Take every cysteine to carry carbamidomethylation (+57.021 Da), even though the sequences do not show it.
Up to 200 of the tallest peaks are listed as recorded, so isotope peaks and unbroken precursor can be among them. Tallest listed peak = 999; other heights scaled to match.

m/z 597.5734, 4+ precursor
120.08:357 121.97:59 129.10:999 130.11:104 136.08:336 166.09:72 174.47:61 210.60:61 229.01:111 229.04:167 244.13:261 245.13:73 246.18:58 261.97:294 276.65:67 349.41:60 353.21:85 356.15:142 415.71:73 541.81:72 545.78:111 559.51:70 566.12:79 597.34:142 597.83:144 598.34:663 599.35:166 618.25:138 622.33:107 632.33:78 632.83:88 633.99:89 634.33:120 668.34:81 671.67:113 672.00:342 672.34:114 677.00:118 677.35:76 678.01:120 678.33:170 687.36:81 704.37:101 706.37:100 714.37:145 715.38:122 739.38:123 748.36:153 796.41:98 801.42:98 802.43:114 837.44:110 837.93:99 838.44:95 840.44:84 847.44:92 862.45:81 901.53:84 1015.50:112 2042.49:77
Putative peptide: KDRFSVNLDVKHFSPEELKV (90%)
Modified residues: none
Calculated monoisotopic mass: 2386.2645 Da
Mass error: -0.0 ppm
Share of listed intensity explained: 21%
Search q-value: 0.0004
Taxon: Homo sapiens
Neutral mass: 2386.264 Da
Stretches of unproven order: K1-D2, R3-S5, V6-N7, D9-F13, P15-E16, K19-V20
Fragment ions: 120.08 [F immonium], 244.13 [b2], 245.13 [b2 isotope], 246.18 [y2], 356.15 [int(PEE)], 415.71 [b7-NH3++], 633.99 [b16+++], 634.33 [b5], 677.00 [b17+++], 677.35 [b17+++ isotope], 714.37 [y12++], 801.42 [y7], 837.44 [b14++], 847.44 [b7]

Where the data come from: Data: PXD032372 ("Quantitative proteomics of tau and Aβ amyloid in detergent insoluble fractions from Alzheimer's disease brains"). This sample is of Homo sapiens origin. Conditions of this sample: material: frontal cortex; clinical group: Alzheimer's disease. Peptides were produced with Lys-N as the protease. Recorded with HCD fragmentation (instrument: Orbitrap Eclipse).